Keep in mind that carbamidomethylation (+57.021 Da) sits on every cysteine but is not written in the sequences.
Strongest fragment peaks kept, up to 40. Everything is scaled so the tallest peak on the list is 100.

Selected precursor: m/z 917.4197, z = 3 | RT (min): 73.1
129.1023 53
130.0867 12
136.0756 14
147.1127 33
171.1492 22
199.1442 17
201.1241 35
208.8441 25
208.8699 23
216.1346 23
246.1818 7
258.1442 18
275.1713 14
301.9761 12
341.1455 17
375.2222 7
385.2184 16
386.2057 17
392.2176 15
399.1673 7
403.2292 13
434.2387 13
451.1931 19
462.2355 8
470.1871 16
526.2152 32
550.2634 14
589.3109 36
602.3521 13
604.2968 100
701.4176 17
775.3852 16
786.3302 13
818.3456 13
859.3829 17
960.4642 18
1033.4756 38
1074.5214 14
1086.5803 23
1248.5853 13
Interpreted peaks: 147.1127 y1 +K; 275.1713 y2 +Q; 403.2292 y3 +Q; 589.3109 y4 +W; 775.3852 y5 +W; 960.4642 y7 +GQ; 1074.5214 y8 +N; 1248.5853 y10 +SS; 859.3829 y14²⁺; 216.1346 b2 +SK; 1033.4756 b9; 129.1023 y1-H2O; 130.0867 y1-NH3; 258.1442 y2-NH3; 385.2184 y3-H2O; 386.2057 y3-NH3; 341.1455 PQD internal; 399.1673 PWD internal; 470.1871 PQDE internal; 136.0756 Imm-Y
Putative peptide: SKPWDYGQAPQDESSNGQWWQQK
Confidence: 90%
Calculated mass: 2749.2157 Da | Precursor mass error: +7.8 ppm | Residues whose order the peaks leave open: S1-K2, P3-A9, P10-E13, G17-Q18

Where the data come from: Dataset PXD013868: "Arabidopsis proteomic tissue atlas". The sample was obtained from Arabidopsis thaliana. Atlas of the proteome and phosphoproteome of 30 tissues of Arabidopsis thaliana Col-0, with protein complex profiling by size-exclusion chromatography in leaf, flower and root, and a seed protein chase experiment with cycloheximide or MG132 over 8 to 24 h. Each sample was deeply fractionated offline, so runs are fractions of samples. Experimental condition: strain: Columbia-0; genotype: wild type. Enzyme: trypsin. Instrument: Q Exactive HF (fragmentation by HCD).